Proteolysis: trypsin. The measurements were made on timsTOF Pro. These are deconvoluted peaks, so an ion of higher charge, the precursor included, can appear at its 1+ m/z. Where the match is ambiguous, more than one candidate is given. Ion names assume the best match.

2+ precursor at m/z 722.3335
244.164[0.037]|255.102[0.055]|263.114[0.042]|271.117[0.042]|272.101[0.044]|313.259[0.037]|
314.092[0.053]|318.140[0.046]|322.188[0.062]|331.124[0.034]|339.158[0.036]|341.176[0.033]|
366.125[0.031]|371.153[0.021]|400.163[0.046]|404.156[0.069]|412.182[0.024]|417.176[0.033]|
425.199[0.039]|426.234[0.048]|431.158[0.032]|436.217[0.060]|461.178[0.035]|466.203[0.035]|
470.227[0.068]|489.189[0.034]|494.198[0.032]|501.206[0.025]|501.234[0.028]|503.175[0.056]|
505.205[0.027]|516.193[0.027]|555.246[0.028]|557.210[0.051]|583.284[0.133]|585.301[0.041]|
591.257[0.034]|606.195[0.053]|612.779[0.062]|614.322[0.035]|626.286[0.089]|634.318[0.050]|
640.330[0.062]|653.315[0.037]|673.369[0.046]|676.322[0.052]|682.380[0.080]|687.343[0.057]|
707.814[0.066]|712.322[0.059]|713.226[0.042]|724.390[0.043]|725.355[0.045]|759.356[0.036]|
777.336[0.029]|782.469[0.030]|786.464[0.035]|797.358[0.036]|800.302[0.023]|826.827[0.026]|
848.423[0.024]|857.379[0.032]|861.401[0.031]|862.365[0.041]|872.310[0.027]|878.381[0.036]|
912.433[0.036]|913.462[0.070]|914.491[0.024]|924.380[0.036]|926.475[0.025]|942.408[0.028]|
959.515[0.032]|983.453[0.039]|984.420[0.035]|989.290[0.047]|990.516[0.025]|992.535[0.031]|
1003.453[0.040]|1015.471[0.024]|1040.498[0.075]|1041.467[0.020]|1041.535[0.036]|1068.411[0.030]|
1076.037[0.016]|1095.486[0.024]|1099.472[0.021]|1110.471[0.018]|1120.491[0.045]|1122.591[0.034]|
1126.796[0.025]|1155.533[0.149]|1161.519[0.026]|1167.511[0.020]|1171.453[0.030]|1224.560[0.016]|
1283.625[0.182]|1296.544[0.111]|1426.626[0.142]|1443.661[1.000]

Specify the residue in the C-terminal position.
K = lysine.

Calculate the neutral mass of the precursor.
Taking the proton mass 1.00728 off the m/z and then multiplying by 2 gives 1442.652 Da.

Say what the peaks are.
y(11) at 1283.625 | y(10) at 1155.533 | y(5) at 583.284 | y(9) at 1040.498 | b(3) at 404.156 | y(4) at 436.217 | y(6) at 712.322 | b(2)-NH3 at 272.101 | b(2)-H2O at 271.117 | y(8) at 912.433 | b(9) at 1095.486

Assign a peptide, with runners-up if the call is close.
C(+57.02)KN(+0.98)QSLEFSAMK
Chance of being right: 0.99
Competing matches: -

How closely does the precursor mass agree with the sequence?
The error is -0.7 ppm relative to the theoretical m/z of 722.3340.

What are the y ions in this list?
y4, y5, y6, y8, y9, y10 and y11.

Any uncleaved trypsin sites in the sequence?
The chain stayed uncut after K2, which makes 1.

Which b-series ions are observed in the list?
b3 and b9.